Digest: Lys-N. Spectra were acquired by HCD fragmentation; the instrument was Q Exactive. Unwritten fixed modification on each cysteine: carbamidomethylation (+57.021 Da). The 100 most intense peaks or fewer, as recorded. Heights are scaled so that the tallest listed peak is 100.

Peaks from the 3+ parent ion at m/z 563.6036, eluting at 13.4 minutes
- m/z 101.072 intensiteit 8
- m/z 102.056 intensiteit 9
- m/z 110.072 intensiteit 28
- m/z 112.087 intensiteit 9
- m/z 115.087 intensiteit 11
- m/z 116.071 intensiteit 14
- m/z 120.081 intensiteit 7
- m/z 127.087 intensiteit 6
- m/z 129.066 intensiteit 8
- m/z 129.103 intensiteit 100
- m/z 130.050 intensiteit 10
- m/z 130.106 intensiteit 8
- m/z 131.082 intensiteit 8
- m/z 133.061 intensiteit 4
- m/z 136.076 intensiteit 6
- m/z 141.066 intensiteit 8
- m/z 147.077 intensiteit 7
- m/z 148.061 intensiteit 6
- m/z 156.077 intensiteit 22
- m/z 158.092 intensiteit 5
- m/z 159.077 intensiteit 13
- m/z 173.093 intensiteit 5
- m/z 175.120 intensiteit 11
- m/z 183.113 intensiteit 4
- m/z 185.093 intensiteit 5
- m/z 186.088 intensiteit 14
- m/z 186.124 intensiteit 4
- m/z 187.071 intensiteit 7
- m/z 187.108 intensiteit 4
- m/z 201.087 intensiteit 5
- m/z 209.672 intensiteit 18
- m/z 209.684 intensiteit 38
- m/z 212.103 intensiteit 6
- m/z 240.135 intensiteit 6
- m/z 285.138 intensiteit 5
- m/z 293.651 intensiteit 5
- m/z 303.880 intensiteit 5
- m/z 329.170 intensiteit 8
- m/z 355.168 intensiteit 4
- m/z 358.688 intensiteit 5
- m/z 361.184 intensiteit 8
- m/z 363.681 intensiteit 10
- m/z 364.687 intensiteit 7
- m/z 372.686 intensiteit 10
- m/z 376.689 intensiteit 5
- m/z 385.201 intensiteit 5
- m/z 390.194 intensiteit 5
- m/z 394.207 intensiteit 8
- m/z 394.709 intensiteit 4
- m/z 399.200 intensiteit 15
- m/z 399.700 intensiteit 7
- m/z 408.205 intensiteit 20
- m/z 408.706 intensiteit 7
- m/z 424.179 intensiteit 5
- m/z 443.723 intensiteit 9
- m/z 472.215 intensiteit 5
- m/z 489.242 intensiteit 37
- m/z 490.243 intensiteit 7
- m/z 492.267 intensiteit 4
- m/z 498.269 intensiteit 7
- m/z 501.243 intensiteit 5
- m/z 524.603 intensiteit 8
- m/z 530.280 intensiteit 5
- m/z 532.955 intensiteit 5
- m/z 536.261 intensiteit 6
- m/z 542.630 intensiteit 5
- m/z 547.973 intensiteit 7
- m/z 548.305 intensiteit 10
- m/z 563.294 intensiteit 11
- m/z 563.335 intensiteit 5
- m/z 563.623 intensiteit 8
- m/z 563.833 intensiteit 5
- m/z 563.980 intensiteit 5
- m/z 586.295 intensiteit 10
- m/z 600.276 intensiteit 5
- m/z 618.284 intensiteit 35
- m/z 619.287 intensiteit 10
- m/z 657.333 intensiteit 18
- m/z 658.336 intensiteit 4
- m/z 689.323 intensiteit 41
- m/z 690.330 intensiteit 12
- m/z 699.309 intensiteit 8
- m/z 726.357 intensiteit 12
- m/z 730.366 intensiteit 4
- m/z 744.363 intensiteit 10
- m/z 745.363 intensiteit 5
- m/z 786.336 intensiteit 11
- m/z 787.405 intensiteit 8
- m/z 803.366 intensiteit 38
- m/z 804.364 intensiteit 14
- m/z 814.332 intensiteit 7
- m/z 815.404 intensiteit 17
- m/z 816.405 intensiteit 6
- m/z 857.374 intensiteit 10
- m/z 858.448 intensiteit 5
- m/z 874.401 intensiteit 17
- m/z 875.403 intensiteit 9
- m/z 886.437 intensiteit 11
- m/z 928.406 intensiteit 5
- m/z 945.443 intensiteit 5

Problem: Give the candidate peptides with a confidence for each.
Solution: KRDADASAANAEQRGE
Posterior probability: 99%
Alternative assignments: none in contention

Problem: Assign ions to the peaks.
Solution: 101.072 imm. Q, 102.056 imm. E, 112.087 imm. R-17, 130.050 y1-18, 131.082 int. AS-28, 141.066 int. AS-18, 148.061 y1, 158.092 int. AN-28, 159.077 int. AS, 173.093 int. AE-28, 186.088 int. AN, 187.071 y2-18, 201.087 int. AE, 285.138 b5-17^2+, 293.651 b5^2+, 329.170 b6^2+, 361.184 y3, 363.681 b7-18^2+, 372.686 b7^2+, 399.200 b8-18^2+, 399.700 b8-18^2+ isotope, 408.205 b8^2+, 408.706 b8^2+ isotope, 443.723 b9^2+, 472.215 y4-17, 489.242 y4, 490.243 y4 isotope, 536.261 b11^2+, 586.295 b5, 600.276 y5-18, 618.284 y5, 619.287 y5 isotope, 657.333 b6, 658.336 b6 isotope, 689.323 y6, 690.330 y6 isotope, 726.357 b7-18, 744.363 b7, 745.363 b7 isotope, 786.336 y7-17, 787.405 a8, 803.366 y7, 804.364 y7 isotope, 815.404 b8, 816.405 b8 isotope, 857.374 y8-17, 858.448 a9, 874.401 y8, 875.403 y8 isotope, 886.437 b9, 928.406 y9-17, 945.443 y9

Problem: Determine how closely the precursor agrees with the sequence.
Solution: Referenced to the computed m/z of 563.6031, the error is +0.9 ppm.